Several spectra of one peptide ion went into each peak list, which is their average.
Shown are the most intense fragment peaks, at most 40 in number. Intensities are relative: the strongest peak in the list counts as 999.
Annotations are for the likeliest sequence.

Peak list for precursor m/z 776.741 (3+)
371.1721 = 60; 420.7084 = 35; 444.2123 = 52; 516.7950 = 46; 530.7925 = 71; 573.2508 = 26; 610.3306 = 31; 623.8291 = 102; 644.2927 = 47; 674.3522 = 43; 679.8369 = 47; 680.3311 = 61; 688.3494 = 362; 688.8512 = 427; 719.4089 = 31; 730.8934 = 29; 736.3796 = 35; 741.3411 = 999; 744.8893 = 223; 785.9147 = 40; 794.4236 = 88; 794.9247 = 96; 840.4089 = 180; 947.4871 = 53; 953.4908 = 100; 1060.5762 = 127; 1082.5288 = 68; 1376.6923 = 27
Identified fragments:
ion	m/z
y4	444.2123
y5 +E	573.2508
y6 +A	644.2927
y7 +P	741.3411
y7^2	371.1721
y8 +V	840.4089
y8^2	420.7084
y9 +I	953.4908
y10 +E	1082.5288
b6	719.4089
b8 +NN	947.4871
b9 +L	1060.5762
b9^2	530.7925
b10^2 +W	623.8291
b11^2 +E	688.3494
b12^2 +I	744.8893
b13^2 +V	794.4236
b11-NH3^2	679.8369
b12-NH3^2	736.3796
b13-NH3^2	785.9147
b11-NH3^2+i	680.3311
b11^2+i	688.8512
b13^2+i	794.9247
Likeliest peptide: NLLHQINNLWEIVPAEPGDR
Probability: 99%
Modifications: none | Molecular formula: C104H162N30O31 | Theoretical neutral mass: 2327.2022 Da | Share of listed intensity explained: 95% | Order not shown by the fragments: N1-I6, P17-R20

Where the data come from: Sample: Zea mays. Fragmentation technique: CID.